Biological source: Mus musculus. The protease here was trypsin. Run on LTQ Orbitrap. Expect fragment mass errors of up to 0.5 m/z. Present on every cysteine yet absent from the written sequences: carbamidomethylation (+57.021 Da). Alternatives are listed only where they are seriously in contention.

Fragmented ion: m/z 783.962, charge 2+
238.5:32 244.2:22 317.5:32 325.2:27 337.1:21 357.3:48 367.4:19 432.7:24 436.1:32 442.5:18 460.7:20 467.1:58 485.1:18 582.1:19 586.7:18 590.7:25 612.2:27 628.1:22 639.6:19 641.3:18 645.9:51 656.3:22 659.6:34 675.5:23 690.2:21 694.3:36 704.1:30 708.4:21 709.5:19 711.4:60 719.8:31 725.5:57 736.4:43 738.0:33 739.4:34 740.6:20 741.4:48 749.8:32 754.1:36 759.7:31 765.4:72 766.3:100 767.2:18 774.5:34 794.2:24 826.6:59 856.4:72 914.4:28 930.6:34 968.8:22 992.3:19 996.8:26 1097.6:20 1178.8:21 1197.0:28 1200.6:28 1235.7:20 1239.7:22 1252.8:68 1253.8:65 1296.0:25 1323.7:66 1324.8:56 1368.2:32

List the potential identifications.
#1 KADQKAVDLQILPK	very high, 99%

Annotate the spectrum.
| m/z | ion |
|---|---|
| 244.2 | y2 |
| 357.3 | y3 |
| 711.4 | y6 |
| 826.6 | y7 |
| 996.8 | y9 |
| 1252.8 | y11 |
| 741.4 | b7 |
| 856.4 | b8 |
| 1097.6 | b10 |
| 1323.7 | b12 |
| 1235.7 | y11-17 |
| 1253.8 | y11 iso1 |
| 1324.8 | b12 iso1 |

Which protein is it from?
Large ribosomal subunit protein eL6 (Rpl6, P47911), residues 255 to 268.